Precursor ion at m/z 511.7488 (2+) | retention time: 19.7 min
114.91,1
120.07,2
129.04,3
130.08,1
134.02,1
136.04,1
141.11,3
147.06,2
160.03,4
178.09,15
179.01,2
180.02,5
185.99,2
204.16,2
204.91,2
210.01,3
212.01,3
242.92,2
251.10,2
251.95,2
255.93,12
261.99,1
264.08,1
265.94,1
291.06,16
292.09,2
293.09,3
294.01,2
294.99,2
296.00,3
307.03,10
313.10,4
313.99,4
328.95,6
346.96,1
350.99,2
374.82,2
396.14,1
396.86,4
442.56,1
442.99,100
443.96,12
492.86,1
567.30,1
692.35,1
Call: [Carbamidomethyl]-KQQDDFGK
Probability correct: 0.25
Alternative assignments: K[Carbamidomethyl]QQDDFGK (prob. 0.10)
Localization is not certain.
Ion assignments for the leading candidate: 147.06 = y1 +K | 204.16 = y2 +G | 350.99 = y3 +F | 291.06 = y5++ +DD | 129.04 = y1-H2O | 296.00 = b2-H2O | 120.07 = imm F

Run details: The digesting enzyme was trypsin. The method of fragmentation was HCD. The fragment scans are low resolution (about ±0.5 m/z).